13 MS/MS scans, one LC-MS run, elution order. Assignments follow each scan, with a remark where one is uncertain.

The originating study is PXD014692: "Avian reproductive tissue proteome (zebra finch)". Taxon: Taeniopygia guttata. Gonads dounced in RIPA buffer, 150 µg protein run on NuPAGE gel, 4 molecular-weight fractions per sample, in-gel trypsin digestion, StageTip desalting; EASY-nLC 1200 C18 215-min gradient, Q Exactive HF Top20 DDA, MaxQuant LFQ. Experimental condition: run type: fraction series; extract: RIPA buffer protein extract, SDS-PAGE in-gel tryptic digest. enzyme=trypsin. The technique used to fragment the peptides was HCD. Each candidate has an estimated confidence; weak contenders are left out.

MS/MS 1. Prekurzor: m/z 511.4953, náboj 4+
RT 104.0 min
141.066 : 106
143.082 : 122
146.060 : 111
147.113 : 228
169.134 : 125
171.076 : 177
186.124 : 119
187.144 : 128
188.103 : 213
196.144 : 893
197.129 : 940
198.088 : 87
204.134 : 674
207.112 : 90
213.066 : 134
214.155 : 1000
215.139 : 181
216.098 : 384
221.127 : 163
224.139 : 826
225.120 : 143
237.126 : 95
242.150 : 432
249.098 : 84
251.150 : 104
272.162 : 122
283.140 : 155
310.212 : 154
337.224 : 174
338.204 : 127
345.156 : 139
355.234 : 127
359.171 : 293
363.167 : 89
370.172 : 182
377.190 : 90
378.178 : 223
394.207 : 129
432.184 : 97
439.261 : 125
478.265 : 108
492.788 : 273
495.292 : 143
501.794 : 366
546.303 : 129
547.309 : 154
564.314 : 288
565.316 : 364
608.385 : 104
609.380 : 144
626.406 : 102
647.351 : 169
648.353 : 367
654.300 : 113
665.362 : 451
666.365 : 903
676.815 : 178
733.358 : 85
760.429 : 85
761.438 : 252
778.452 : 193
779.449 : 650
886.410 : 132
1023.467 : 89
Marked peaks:
a2+: 188.103
b2-H2O+: 198.088
b2+: 216.098
b3-H2O+: 345.156
b3+: 363.167
y3+: 370.172
b4-H2O+: 432.184
y11++: 676.815
y12++: 733.358
y7+: 886.410
y8+: 1023.467
Sequence: NTFSQLSELHC(+57.02)DKLHVD
Probability correct: 0.90
Mods: carbamidomethylation on C11
Calculated monoisotopic mass: 2041.9527 Da

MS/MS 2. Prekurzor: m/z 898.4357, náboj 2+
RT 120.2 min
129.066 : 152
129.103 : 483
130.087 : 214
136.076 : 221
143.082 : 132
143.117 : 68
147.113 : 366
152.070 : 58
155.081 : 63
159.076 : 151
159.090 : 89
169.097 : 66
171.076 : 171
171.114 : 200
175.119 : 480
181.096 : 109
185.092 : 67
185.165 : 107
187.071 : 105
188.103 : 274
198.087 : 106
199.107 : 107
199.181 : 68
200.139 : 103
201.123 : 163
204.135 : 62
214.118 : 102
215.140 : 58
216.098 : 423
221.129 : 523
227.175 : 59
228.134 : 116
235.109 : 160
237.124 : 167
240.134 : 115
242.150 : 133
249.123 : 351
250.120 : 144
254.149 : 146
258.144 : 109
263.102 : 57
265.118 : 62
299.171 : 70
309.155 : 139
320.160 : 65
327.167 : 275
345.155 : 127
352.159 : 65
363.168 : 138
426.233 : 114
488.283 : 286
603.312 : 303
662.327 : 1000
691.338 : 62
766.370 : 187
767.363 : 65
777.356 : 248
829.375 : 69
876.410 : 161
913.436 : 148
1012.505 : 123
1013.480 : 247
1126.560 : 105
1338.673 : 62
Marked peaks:
y1+: 175.119
internal-HVD: 352.159
y5+: 662.327
y6+: 777.356
y7+: 876.410
y8+: 1013.480
y9+: 1126.560
Sequence: LHC(+57.02)EKLHVDPENFR isolated at M+2
Probability correct: 0.60
Other candidates: other, 0.40

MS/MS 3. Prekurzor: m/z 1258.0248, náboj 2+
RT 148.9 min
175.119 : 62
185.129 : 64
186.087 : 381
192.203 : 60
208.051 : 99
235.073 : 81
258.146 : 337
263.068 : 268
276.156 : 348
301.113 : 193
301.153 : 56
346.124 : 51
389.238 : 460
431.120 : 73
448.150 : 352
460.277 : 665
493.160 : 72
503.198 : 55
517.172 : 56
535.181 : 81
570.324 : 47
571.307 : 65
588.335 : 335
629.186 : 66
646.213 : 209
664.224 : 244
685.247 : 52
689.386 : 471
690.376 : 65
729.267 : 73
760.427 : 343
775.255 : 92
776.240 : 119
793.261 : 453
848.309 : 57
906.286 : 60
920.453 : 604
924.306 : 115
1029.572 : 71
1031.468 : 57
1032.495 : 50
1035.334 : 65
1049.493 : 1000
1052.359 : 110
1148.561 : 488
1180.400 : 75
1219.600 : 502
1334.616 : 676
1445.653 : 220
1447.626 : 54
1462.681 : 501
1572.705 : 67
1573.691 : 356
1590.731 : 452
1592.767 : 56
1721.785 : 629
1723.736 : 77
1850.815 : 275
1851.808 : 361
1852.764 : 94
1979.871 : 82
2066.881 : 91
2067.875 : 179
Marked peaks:
internal-AL: 185.129
b2+: 186.087
internal-M(+15.99)S: 235.073
y2-H2O+: 258.146
internal-DM(+15.99): 263.068
y2+: 276.156
b3+: 301.113
internal-ATQ: 301.153
internal-SEE: 346.124
y3+: 389.238
b4-NH3+: 431.120
b4+: 448.150
y4+: 460.277
internal-M(+15.99)SEE: 493.160
b5-H2O+: 517.172
b5+: 535.181
y5-H2O+: 570.324
y5-NH3+: 571.307
y5+: 588.335
b6-H2O+: 646.213
b6+: 664.224
y6+: 689.386
b7-CH4SO+: 729.267
y7+: 760.427
b7-H2O+: 775.255
b7-NH3+: 776.240
b7+: 793.261
b8-H2O+: 906.286
y8+: 920.453
b8+: 924.306
y9-H2O+: 1031.468
b9-NH3+: 1035.334
y9+: 1049.493
b9+: 1052.359
y10+: 1148.561
y11+: 1219.600
y12+: 1334.616
y13-NH3+: 1445.653
y13+: 1462.681
y14+: 1590.731
y15+: 1721.785
y16+: 1850.815
y16+ iso1: 1851.808
y17+: 1979.871
y18+: 2066.881
y18+ iso1: 2067.875
Sequence: NADM(+15.99)SEEMQQDAVEC(+57.02)ATQALEK isolated at M+1
Probability correct: 0.99
Mods: oxidation on M4 and carbamidomethylation on C15
Calculated monoisotopic mass: 2513.0356 Da

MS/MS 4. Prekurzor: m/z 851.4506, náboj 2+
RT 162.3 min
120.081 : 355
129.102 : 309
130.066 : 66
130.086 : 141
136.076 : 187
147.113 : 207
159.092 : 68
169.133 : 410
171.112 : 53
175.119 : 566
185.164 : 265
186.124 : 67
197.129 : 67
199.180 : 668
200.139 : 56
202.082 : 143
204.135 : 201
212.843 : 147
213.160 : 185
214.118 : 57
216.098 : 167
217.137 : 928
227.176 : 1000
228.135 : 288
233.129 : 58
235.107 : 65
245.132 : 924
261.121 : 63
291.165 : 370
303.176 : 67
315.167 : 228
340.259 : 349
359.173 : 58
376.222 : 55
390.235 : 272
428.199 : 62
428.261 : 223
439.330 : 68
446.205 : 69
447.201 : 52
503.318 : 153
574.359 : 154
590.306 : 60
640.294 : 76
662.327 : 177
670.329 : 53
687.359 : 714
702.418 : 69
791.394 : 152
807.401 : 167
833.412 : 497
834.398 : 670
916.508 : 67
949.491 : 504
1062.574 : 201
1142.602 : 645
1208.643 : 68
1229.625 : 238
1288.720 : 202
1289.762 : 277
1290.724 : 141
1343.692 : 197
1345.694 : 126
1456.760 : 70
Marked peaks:
y1-H2O+: 129.102
y1-NH3+: 130.086
y1+: 147.113
y2-H2O+: 186.124
y2+: 204.135
a2+: 217.137
b2+: 245.132
y3+: 291.165
internal-LNS: 315.167
internal-MLN: 359.173
y4+: 390.235
internal-MLNS: 446.205
y5+: 503.318
y6+: 574.359
internal-PEDVQA: 640.294
y7+: 702.418
y9+: 916.508
y11+: 1142.602
y12+: 1229.625
y13+: 1343.692
y14+: 1456.760
Sequence: IMLNSPEDVQALVSGK isolated at M+1
Probability correct: 0.99
Mods: none
Calculated monoisotopic mass: 1699.8815 Da
Source protein: Proteasome 26S subunit, non-ATPase 11 (PSMD11, H0YVA9)
Location: 259-274
Organism: Taeniopygia guttata

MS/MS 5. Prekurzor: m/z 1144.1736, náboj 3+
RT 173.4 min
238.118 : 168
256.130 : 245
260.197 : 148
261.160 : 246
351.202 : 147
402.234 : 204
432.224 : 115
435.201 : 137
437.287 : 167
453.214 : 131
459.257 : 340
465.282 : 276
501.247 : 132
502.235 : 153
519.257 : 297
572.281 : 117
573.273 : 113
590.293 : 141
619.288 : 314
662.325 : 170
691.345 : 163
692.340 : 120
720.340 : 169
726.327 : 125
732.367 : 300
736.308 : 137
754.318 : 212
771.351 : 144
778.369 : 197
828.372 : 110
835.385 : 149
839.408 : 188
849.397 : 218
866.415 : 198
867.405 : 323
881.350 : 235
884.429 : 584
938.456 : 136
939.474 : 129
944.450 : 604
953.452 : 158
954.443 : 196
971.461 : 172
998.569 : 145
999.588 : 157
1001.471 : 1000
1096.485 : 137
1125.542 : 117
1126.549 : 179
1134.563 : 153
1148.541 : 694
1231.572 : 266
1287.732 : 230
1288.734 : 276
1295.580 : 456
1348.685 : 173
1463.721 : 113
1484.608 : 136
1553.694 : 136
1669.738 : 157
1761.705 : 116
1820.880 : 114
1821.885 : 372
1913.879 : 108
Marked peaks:
internal-PAS-H2O: 238.118
internal-PAS: 256.130
b2+: 261.160
y4+: 402.234
y5+: 459.257
y6+: 619.288
y7+: 732.367
y9+: 944.450
y10+: 1001.471
y11+: 1148.541
y12-CH4SO+: 1231.572
y12+: 1295.580
Sequence: LFPASLSQEDMHGDSEYNIM(+15.99)FGPDIC(+57.02)GPGTK isolated at M+1
Probability correct: 0.80
Other candidates: LFPASLSQEDMHGDSEYN(+0.98)IM(+15.99)FGPDIC(+57.02)GPGTK, 0.05; other, 0.15

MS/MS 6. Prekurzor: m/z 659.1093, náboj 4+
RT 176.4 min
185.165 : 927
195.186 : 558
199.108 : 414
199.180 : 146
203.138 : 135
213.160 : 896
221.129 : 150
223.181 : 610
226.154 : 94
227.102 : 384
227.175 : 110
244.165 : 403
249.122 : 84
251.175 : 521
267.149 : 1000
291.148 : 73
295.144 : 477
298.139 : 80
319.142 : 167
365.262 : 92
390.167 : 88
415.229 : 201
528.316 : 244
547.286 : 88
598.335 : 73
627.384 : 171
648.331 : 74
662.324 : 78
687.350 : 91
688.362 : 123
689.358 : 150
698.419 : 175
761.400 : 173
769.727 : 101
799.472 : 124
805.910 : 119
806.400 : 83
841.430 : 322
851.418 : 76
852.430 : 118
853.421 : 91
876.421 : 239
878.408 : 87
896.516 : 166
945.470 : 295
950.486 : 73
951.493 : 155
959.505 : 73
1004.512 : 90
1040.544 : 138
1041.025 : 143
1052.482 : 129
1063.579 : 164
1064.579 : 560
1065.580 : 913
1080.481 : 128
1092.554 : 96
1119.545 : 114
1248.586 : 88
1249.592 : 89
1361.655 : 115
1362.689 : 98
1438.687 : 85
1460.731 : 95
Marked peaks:
a2+: 185.165
b2+: 213.160
internal-PEY: 390.167
y4+: 598.335
y5+: 761.400
y6+: 876.421
y16-NH3++: 950.486
y7+: 1004.512
y17++: 1040.544
y8+: 1119.545
y9+: 1248.586
y9+ iso1: 1249.592
y10+: 1361.655
y11+: 1460.731
Sequence: VLLPEYGGTKIVLEDKDYYLFR isolated at M+2
Probability correct: 0.90
Mods: none
Calculated monoisotopic mass: 2630.3996 Da
Source protein: 10 kDa heat shock protein, mitochondrial (B5G465)
Location: 71-92
Organism: Taeniopygia guttata

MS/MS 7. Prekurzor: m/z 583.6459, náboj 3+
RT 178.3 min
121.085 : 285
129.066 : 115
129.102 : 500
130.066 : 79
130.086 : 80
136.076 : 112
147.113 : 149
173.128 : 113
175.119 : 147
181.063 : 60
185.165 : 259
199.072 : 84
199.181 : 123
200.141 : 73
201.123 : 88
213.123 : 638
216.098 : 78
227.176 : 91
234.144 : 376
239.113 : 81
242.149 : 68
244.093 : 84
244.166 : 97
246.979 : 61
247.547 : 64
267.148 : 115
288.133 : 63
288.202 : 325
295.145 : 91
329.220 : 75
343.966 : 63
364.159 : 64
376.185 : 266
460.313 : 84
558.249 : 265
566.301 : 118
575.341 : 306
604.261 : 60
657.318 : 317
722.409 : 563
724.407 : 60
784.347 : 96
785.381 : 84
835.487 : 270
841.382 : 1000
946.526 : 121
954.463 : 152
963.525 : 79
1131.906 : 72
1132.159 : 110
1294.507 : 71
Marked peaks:
y1-H2O+: 129.102
y1-NH3+: 130.086
y1+: 147.113
a2+: 216.098
y2+: 234.144
b2+: 244.093
y3-H2O+: 329.220
internal-LFD: 376.185
y4+: 460.313
b5+: 558.249
y5+: 575.341
b6+: 657.318
y6+: 722.409
b7+: 785.381
y7+: 835.487
y8-NH3+: 946.526
Sequence: NEKGEVQQLFDLLSK isolated at M+1
Probability correct: 0.99
Mods: none
Calculated monoisotopic mass: 1746.9152 Da
Source protein: Sperm associated antigen 1 (SPAG1, H0ZP88)
Location: 941-955
Organism: Taeniopygia guttata

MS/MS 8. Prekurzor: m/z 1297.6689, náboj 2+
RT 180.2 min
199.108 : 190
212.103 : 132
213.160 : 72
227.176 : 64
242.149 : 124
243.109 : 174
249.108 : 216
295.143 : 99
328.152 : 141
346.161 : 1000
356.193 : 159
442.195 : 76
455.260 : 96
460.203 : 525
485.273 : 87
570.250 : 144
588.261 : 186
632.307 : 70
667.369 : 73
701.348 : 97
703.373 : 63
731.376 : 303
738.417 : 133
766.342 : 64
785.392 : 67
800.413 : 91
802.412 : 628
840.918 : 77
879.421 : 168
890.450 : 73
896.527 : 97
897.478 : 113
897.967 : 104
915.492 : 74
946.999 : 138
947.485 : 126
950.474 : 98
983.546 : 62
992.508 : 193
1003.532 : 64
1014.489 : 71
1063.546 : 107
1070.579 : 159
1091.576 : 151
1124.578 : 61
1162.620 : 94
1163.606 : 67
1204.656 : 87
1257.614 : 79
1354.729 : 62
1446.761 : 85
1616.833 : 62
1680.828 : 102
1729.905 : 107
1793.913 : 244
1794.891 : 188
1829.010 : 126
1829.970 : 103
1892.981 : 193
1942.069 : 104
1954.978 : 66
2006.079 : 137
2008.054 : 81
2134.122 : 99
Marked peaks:
internal-PT: 199.108
internal-NP: 212.103
internal-IV: 213.160
internal-LI: 227.176
internal-IQ: 242.149
internal-QN: 243.109
y2+: 249.108
y3-H2O+: 328.152
y3+: 346.161
internal-IQN: 356.193
y4-H2O+: 442.195
internal-VIQN: 455.260
y4+: 460.203
b4+: 485.273
y5-H2O+: 570.250
y5+: 588.261
b5+: 632.307
y6+: 701.348
b6+: 731.376
b7-CH4SO+: 738.417
internal-PDKDYF: 766.342
b7-NH3+: 785.392
y7+: 800.413
b7+: 802.412
b14++: 840.918
b16++: 946.999
b17++: 1003.532
b9+: 1014.489
b19++: 1124.578
b11+: 1257.614
b14-CH4SO+: 1616.833
b14+: 1680.828
b15-CH4SO+: 1729.905
b15+: 1793.913
b16+: 1892.981
b17-CH4SO+: 1942.069
b17+: 2006.079
b18+: 2134.122
Sequence: KNEIM(+15.99)VAPDKDYFLIVIQNPTE isolated at M+1
Probability correct: 0.99
Mods: oxidation on M5
Calculated monoisotopic mass: 2592.3145 Da

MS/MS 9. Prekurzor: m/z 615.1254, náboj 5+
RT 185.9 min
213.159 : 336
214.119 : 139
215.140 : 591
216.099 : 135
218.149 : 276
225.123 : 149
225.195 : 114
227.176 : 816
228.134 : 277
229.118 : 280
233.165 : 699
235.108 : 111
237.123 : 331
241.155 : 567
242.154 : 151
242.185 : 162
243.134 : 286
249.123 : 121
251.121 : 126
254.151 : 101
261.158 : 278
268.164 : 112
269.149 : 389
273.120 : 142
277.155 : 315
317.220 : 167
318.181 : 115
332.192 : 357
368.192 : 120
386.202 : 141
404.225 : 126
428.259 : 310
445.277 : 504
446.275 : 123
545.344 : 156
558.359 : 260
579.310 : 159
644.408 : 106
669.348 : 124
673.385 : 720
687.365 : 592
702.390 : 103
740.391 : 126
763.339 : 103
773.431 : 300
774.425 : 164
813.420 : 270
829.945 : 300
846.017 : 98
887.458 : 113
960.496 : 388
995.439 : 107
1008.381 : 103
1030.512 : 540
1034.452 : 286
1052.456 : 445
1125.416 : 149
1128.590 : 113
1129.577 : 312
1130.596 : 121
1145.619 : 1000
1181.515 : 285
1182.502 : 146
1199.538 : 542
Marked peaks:
internal-VGG: 214.119
a2+: 215.140
internal-GAS: 216.099
y2+: 218.149
b2-H2O+: 225.123
b2+: 243.134
internal-GGAS: 273.120
internal-GFL: 318.181
y3+: 332.192
y4+: 445.277
y5+: 558.359
y6+: 673.385
b7-H2O+: 763.339
y16++: 829.945
b9+: 995.439
b10-H2O+: 1034.452
b10+: 1052.456
y10-NH3+: 1128.590
y10+: 1145.619
b11-H2O+: 1181.515
b11-NH3+: 1182.502
b11+: 1199.538
Sequence: ELASQHDVDGFLVGGASLKPEFVDIINAK isolated at M+2
Probability correct: 0.90
Mods: none
Calculated monoisotopic mass: 3068.5819 Da

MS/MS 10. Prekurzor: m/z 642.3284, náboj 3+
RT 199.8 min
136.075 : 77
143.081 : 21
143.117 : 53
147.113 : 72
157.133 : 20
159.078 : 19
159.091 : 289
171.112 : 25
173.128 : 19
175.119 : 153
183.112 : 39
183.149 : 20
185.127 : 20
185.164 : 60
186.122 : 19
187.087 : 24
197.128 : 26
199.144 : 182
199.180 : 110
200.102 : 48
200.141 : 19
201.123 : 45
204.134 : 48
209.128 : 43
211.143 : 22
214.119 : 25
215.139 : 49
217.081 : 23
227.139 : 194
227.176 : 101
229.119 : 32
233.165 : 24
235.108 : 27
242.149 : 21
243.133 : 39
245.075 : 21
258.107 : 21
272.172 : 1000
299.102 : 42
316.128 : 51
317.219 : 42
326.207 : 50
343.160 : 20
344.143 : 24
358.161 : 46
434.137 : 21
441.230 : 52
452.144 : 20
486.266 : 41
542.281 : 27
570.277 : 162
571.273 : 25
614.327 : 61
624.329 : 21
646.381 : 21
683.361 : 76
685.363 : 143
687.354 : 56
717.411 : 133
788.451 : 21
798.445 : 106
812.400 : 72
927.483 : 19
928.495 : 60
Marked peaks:
internal-IA-CO: 157.133
immonium W: 159.091
y1+: 175.119
internal-IA: 185.127
a2+: 199.144
internal-AQ: 200.102
b2-H2O+: 209.128
internal-EL-CO: 215.139
internal-DE-CO: 217.081
b2+: 227.139
internal-EL: 243.133
internal-DE: 245.075
y2+: 272.172
internal-EW: 316.128
b3+: 326.207
internal-QVD: 343.160
internal-VDE: 344.143
internal-DEL: 358.161
b4+: 441.230
y4+: 486.266
a5+: 542.281
b5+: 570.277
y5+: 614.327
b6+: 683.361
y6+: 685.363
y7+: 798.445
b7+: 812.400
y8+: 927.483
Sequence: (+42.01)-ALVDELEWEIAQVDPR
Probability correct: 0.90
Mods: acetylation on the N-terminus
Calculated monoisotopic mass: 1923.9578 Da
Source protein: Saposin B-type domain-containing protein (CNPY2, A0A674G7R3)
Location: 324-339
Organism: Taeniopygia guttata

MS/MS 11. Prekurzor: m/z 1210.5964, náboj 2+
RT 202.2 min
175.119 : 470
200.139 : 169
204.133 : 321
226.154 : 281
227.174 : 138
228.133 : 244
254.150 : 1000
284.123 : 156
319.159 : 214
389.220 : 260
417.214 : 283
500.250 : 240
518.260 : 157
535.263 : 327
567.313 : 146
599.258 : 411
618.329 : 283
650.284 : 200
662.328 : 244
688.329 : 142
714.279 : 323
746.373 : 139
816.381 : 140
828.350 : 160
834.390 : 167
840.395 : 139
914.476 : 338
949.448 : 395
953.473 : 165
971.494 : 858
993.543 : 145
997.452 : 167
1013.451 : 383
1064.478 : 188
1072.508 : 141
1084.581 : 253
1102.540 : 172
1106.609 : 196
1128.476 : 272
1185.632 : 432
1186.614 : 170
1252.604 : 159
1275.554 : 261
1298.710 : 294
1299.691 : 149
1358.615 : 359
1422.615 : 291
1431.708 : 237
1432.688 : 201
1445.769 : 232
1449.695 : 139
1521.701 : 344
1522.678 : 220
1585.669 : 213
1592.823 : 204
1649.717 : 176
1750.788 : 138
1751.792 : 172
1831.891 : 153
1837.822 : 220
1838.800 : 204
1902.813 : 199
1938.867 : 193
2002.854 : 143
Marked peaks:
y2+: 204.133
y3+: 319.159
y5+: 618.329
y6+: 746.373
b9+: 828.350
y8+: 914.476
y9-H2O+: 953.473
y9+: 971.494
y10+: 1084.581
y11+: 1185.632
y12+: 1298.710
b14-H2O+: 1431.708
b14-NH3+: 1432.688
y13+: 1445.769
b14+: 1449.695
y14+: 1592.823
Sequence: AGPDTNGSQFFLTLGPAQWLDGK
Probability correct: 0.99
Mods: none
Calculated monoisotopic mass: 2419.1808 Da
Source protein: Peptidyl-prolyl cis-trans isomerase (PPIL1, B5FXA7)
Location: 103-125
Organism: Taeniopygia guttata

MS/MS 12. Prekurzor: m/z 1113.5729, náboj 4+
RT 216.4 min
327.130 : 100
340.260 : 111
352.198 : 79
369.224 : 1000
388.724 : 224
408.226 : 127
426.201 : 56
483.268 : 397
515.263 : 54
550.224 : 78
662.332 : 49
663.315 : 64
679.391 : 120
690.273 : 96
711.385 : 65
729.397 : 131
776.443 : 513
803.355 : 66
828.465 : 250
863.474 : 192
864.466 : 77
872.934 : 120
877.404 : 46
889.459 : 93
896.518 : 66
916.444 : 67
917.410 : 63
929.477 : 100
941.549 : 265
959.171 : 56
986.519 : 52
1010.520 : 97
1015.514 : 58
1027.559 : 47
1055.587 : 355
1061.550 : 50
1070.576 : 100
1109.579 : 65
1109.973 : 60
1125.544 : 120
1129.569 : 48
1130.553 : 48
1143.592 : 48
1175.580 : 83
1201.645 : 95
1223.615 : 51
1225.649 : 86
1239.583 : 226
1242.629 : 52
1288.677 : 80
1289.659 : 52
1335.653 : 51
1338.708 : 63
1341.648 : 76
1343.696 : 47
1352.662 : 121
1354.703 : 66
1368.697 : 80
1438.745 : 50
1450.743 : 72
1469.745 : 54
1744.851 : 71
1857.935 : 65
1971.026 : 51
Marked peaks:
internal-NPD: 327.130
b3+: 352.198
y3+: 369.224
y7++: 388.724
internal-PPVN: 408.226
y4+: 483.268
b4+: 515.263
y6+: 679.391
internal-PDNSFE: 690.273
b6-H2O+: 711.385
b6+: 729.397
y7+: 776.443
b7+: 828.465
y8+: 863.474
b15++: 872.934
b16++: 929.477
b8+: 941.549
y9+: 1010.520
b9+: 1055.587
y10+: 1125.544
y11-CH4SO+: 1175.580
y11+: 1239.583
y12-NH3+: 1335.653
y12+: 1352.662
b24-H2O++: 1354.703
b13-H2O+: 1450.743
b15+: 1744.851
b16+: 1857.935
b17+: 1971.026
Sequence: THLYTLVLNPDNSFEILVDQTVVNSGNLLNDM(+15.99)SPPVNPPR isolated at M+2
Probability correct: 0.75
Other candidates: THLYTLVLNPDNSFEILVDQTVVN(+0.98)SGNLLNDM(+15.99)SPPVNPPR isolated at M+1, 0.05; other, 0.20
Source protein: Calnexin (CANX, H0YS39)
Location: 240-279
Organism: Taeniopygia guttata

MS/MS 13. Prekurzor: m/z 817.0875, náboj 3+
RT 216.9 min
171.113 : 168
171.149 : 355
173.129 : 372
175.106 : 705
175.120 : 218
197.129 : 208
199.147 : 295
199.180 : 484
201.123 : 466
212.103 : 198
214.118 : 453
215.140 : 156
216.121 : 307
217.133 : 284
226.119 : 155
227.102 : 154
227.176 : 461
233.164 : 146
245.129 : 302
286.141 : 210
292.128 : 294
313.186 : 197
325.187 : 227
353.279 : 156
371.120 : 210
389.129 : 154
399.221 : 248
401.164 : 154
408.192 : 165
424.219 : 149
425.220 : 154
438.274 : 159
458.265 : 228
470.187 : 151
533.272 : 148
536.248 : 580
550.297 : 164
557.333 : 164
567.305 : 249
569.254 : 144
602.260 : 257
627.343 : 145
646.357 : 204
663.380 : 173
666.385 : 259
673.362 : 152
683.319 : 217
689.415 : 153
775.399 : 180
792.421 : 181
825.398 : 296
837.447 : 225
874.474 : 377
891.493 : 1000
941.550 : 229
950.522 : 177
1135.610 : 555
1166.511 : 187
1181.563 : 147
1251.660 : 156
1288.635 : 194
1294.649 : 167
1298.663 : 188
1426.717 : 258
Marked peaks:
y2+: 175.106
b3+: 226.119
internal-IGD: 286.141
internal-PLN: 325.187
internal-GDDT: 389.129
internal-IGDD: 401.164
internal-PFY: 408.192
b6-NH3+: 533.272
internal-PFYQ: 536.248
b6+: 550.297
b7-NH3+: 646.357
b7+: 663.380
internal-PFYQF: 683.319
b8-NH3+: 775.399
b8+: 792.421
b9-NH3+: 874.474
b9+: 891.493
b11+: 1135.610
y12-H2O+: 1294.649
b12+: 1298.663
b13+: 1426.717
Sequence: GPAPLNLEVPFYQFIGDDTVVVG isolated at M+2
Probability correct: 0.90
Mods: none
Calculated monoisotopic mass: 2446.2420 Da